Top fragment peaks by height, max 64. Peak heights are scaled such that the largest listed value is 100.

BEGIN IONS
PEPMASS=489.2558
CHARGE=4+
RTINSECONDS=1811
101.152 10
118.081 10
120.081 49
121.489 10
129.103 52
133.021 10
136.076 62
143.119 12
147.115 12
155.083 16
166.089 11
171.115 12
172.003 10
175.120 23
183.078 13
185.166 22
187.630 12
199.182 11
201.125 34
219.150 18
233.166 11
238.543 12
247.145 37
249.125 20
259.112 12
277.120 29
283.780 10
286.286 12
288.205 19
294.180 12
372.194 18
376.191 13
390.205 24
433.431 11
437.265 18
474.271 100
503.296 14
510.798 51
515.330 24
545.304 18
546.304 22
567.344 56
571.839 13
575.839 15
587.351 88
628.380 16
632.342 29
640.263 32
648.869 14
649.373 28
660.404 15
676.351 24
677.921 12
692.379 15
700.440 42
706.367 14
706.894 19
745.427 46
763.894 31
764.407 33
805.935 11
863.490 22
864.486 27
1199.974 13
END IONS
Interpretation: QADLDDYLFKLEEAKR - high
Formula: C87H136N22O29
Matched intensity: 30%
Bond coverage: 10 of 15
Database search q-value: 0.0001
From protein: Threonine--tRNA ligase (thrS, A0A8S0Y1T8)
Location: 225-240
Species: Acididesulfobacillus acetoxydans
Neutral mass: 1952.994 Da
Fragment annotation: 175.120 -> y1, 187.630 -> y3++, 503.296 -> y4, 632.342 -> y5, 745.427 -> y6, 437.265 -> y7++, 510.798 -> y8++, 567.344 -> y9++, 648.869 -> y10++, 763.894 -> y12++, 183.078 -> b2-NH3, 640.263 -> b6-H2O, 120.081 -> immonium F, 136.076 -> immonium Y
Looks chimeric with: EFLLGEIR [z=2] - 277.120 -> b2, 288.205 -> y2, 390.205 -> b3, 474.271 -> y4, 587.351 -> y5, 700.440 -> y6

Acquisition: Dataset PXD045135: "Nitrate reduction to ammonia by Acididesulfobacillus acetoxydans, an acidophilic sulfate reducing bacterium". This sample is of Acididesulfobacillus acetoxydans origin. Sample details: strain: DSM 29876; material: cells; medium: anoxic basal medium with glycerol and yeast extract; time: mid-exponential phase; treatment: nitrate as electron acceptor (20 mM nitrate). Digestion was done with trypsin. Acquired on Orbitrap Exploris 480 with HCD.